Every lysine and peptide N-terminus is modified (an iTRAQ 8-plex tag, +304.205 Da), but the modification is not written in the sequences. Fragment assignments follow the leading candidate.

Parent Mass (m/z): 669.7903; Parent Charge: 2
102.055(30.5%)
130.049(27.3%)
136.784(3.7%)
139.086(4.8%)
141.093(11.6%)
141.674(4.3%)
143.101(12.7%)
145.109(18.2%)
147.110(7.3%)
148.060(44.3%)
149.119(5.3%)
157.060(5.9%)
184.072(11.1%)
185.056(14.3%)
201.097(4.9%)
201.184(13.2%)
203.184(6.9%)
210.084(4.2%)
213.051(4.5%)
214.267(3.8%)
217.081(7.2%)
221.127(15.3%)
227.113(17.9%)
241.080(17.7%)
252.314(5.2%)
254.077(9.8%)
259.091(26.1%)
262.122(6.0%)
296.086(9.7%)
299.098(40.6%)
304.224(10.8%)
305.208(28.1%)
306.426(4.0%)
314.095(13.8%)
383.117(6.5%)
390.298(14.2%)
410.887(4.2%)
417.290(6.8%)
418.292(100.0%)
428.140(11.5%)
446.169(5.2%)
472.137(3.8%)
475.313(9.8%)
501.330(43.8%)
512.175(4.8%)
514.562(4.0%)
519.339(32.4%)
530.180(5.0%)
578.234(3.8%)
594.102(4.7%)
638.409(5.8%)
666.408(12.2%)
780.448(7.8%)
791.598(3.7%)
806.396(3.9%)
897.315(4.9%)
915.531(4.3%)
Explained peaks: 102.055 Imm-E, 130.049 y_1-H2O, 148.060 y_1, 259.091 y_2-H2O, 305.208 whole tag, 390.298 a_1, 418.292 b_1, 501.330 b_2-H2O, 519.339 b_2, 638.409 a_3, 666.408 b_3, 780.448 b_4
Peptide: ITFNS(ph)DEE, 0.99
Mods: phosphorylation on S5
Chemical formula: C47[13C]7H84N12[15N]O24P
Error: -2.6 ppm
Source protein: RNA helicase (PTTT1_LOCUS46609, A0A8J9SVH6)
Protein positions: 410-417
Organism: Phaeodactylum tricornutum
Neutral mass: 1337.566 Da
Order not shown by the fragments: S5-E7

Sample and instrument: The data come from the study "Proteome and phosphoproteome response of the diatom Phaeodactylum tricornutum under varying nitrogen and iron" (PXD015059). Sample origin: Phaeodactylum tricornutum. The diatom Phaeodactylum tricornutum was grown under varying iron levels over a diel cycle, or under short-term nitrogen changes with different nitrogen sources. The proteome and phosphoproteome were profiled with iTRAQ labelling to find phosphorylation changes tied to nutrient status. Protein cleavage by trypsin. Source instrument: LTQ Orbitrap Velos.